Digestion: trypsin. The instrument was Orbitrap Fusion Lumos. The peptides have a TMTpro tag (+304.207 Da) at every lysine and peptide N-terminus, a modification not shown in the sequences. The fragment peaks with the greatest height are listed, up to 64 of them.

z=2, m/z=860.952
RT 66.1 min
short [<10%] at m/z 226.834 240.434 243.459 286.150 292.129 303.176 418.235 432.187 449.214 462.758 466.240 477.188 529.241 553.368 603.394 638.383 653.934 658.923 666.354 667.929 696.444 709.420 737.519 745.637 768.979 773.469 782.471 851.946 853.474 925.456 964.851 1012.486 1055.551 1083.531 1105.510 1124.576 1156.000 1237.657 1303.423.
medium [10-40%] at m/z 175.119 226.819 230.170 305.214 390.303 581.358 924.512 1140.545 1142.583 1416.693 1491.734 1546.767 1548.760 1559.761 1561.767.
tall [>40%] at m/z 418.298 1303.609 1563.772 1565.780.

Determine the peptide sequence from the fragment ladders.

The precursor, m/z 860.952 with charge state 2+, has neutral mass 1719.889 Da.

From a start of water plus a proton (19.018), the y ions read from the C-terminal end:
y1 175.119: +156.101 = R
y2 303.176: +128.057 = Q
y3 466.240: +163.064 = Y
y5 666.354: +200.114 = a mass that would fit L/I + S, or T + V
y? 925.456: +259.102 = a mass that would fit C + R, or M + Q
y? 1012.486: +87.030 = S
y? 1083.531: +71.045 = A
y? 1140.545: +57.014 = G
y? 1303.609: +163.064 = Y
Subtracting the last y ion from MH+: 417.29 = L/I with the terminal +304.21

b series read N-terminus first; origin at a proton (1.007):
b1 418.298: +417.291 = L/I with the terminal +304.21
b2 581.358: +163.060 = Y
b3 638.383: +57.025 = G
b4 709.420: +71.037 = A
b6 853.474: +144.054 = a mass that would fit G + S
b7 924.512: +71.038 = A
b8 1055.551: +131.039 = M
b9 1142.583: +87.032 = S

Across the two ladders, b 853.474 to the complement of y 925.456: 57.03 = G
Across the two ladders, b 1142.583 to the complement of y 466.240: 113.08 = L/I

Match = LYGASGAMSIYQR, mass (calc.) = 1719.894 Da. Caveat: nothing in these steps tells L from I.

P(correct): 0.99
Fragment ions:
- y1 +R, 175.12
- y2 +Q, 303.18
- y3 +Y, 466.24
- y5 +SI, 666.35
- y8 +GAM, 925.46
- y9 +S, 1012.49
- y10 +A, 1083.53
- y11 +G, 1140.55
- y12 +Y, 1303.61
- b1 +L, 418.30
- b2 +Y, 581.36
- b3 +G, 638.38
- b4 +A, 709.42
- b6 +SG, 853.47
- b7 +A, 924.51
- b8 +M, 1055.55
- b9 +S, 1142.58
- y2-NH3, 286.15
- y3-NH3, 449.21
- b9-H2O, 1124.58
- b10-H2O, 1237.66
- a1, 390.30
- a2, 553.37
- precursor-H2O^2+, 851.95
- YQ internal, 292.13
- cleaved tag, 305.21